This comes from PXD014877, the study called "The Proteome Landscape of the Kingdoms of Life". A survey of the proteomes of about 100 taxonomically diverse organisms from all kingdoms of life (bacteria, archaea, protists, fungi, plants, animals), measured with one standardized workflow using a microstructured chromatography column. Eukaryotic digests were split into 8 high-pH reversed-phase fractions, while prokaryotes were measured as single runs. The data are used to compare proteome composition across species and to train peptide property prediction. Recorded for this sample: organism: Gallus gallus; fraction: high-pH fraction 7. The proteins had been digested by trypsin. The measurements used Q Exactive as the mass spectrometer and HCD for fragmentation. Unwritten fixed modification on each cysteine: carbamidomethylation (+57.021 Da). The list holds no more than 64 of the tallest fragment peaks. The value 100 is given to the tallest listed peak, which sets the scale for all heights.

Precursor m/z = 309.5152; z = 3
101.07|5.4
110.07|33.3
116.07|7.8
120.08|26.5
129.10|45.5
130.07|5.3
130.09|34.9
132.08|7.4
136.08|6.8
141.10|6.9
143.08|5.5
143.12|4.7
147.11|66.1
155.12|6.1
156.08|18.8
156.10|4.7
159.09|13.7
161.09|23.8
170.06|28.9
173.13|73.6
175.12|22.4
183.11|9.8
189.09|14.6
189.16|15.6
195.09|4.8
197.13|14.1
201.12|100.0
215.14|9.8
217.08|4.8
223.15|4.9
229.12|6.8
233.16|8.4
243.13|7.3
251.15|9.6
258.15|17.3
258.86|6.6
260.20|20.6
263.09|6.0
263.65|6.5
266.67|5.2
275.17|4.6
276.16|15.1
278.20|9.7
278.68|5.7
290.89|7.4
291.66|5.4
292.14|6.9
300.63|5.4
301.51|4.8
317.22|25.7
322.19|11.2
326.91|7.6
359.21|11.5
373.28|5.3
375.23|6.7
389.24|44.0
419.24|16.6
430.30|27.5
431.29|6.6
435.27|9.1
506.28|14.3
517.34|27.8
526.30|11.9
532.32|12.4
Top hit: TVTVHLEK, probability 0.99
Modifications: none
Elemental formula: C41H71N11O13
Monoisotopic mass: 925.5233 Da
Backbone bonds with an ion: 5 of 7
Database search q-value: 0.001
Source protein: Nuclear migration protein nudC (NUDC, Q5ZIN1)
Position in protein: 250-257
Observed mass: 925.524 Da
Residues the ladder does not order: T1-V2, T3-V4
Ion assignments: 147.11: y1 +K; 276.16: y2 +E; 389.24: y3 +L; 526.30: y4 +H; 263.65: y4(2+); 201.12: b2 +TV; 129.10: y1-18; 130.09: y1-17; 258.15: y2-18; 183.11: b2-18; 173.13: a2; 215.14: internal LE-28; 223.15: internal HL-28; 243.13: internal LE; 251.15: internal HL; 110.07: imm H